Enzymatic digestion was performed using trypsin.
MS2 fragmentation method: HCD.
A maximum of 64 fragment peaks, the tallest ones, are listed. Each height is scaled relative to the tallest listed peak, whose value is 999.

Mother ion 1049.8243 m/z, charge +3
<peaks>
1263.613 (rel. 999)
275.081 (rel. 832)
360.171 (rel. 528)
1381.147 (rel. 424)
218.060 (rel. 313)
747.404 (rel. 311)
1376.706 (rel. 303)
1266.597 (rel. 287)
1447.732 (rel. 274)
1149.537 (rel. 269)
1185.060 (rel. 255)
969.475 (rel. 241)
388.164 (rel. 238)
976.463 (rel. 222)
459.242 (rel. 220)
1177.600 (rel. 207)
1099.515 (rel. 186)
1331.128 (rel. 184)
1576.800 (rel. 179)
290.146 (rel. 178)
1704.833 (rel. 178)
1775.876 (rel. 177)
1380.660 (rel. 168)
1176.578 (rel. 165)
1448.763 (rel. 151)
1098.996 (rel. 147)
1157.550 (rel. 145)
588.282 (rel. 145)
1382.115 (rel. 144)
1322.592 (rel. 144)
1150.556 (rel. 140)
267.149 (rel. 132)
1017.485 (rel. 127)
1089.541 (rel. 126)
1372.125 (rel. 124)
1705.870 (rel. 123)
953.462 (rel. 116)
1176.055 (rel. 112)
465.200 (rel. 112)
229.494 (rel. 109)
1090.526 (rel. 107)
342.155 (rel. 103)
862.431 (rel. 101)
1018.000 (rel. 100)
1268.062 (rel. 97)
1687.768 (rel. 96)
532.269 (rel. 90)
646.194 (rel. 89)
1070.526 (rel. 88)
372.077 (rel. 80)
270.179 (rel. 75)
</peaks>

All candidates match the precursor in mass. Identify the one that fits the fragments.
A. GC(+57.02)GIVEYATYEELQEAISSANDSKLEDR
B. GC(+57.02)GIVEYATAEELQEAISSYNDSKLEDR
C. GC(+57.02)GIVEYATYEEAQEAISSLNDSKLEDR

C = GC(+57.02)GIVEYATYEEAQEAISSLNDSKLEDR. Matched ions (b and y): 16 for A, 14 for B and 23 for C.

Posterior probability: 99%
Interpreted peaks:
- y2, 290.146
- y4, 532.269
- y6, 747.404
- y7, 862.431
- y8, 976.463
- y9, 1089.541
- y10, 1176.578
- y11, 1263.613
- y12, 1376.706
- y13, 1447.732
- y14, 1576.800
- y15, 1704.833
- y16, 1775.876
- y18++, 1017.485
- y19++, 1098.996
- y20++, 1149.537
- y21++, 1185.060
- y22++, 1266.597
- y23++, 1331.128
- y24++, 1380.660
- b2, 218.060
- b3, 275.081
- b4, 388.164
- y21-H2O++, 1176.055
- y23-NH3++, 1322.592
- y24-NH3++, 1372.125
- a4, 360.171
- GIV internal, 270.179
- EYAT internal, 465.200